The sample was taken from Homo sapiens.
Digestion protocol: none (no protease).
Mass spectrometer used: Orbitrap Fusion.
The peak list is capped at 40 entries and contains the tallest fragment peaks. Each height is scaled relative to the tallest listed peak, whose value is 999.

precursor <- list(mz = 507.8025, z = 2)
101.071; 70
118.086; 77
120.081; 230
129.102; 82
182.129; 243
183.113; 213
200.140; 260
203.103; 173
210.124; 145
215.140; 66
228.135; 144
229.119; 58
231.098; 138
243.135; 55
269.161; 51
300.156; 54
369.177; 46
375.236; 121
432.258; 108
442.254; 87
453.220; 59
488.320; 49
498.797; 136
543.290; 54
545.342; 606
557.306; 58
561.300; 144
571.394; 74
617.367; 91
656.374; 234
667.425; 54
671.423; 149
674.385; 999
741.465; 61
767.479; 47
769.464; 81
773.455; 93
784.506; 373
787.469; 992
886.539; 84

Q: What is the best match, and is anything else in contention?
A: QVIEGISRL - confident

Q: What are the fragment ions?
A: y6 at 674.385, y7 at 787.469, y5 at 545.342, a2 at 200.140, y6-H2O at 656.374, b2-H2O at 210.124, b2 at 228.135, precursor-H2O++ at 498.797, y3 at 375.236, b8++ at 442.254, y8 at 886.539, y7-H2O at 769.464, a1 at 101.071, internal-IE-CO at 215.140, internal-IE at 243.135, internal-IEG at 300.156, y4 at 488.320

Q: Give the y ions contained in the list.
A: y3, y4, y5, y6, y7 and y8.

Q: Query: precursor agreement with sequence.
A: Calculated m/z 507.8007 implies an error of +3.4 ppm.

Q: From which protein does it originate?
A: Phosphofurin acidic cluster sorting protein 1 (PACS1, Q6VY07), residues 905 to 913.

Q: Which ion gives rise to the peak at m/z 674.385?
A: m/z 674.385 represents y6, namely the last 6 residues (EGISRL), charge 1+.